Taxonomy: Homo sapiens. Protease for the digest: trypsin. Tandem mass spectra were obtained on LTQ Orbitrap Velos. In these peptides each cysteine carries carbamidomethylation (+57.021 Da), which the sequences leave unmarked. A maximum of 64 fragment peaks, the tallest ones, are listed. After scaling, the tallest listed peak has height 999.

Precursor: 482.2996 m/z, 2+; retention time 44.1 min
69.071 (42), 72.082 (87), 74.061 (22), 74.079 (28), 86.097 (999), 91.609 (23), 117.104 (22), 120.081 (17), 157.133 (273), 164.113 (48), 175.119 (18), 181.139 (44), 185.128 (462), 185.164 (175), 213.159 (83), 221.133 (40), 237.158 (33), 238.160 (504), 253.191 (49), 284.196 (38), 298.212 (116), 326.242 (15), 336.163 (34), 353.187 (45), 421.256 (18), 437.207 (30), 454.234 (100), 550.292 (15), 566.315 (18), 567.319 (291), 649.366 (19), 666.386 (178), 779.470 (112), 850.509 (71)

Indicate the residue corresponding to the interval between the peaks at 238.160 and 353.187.
Observed difference: 115.027. Matching residue: aspartate (D). Residue mass: 115.027.

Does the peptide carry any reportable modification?
Yes. Modification list: a heavy SILAC label on R9.

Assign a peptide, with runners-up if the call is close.
IALVITDGR[Label:13C(6)], probability 99%

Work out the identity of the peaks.
L/I immonium 86.097, y2 238.160, b2 185.128, y5 567.319, a2 157.133, y6 666.386, int(LV-CO) 185.164, b3 298.212, y7 779.470, y4 454.234, V immonium 72.082, int(LV) 213.159, y8 850.509, y1-NH3 164.113, y3 353.187, y1 181.139, y2-NH3 221.133, int(ALV) 284.196, y3-NH3 336.163, y4-NH3 437.207, T immonium 74.061, y6-NH3 649.366, int(LVI) 326.242, y5-NH3 550.292

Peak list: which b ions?
b2 and b3.

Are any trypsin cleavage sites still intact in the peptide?
No site was missed.

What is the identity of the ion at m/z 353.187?
The m/z 353.187 peak is y3, meaning the last 3 residues (DGR), charge 1+.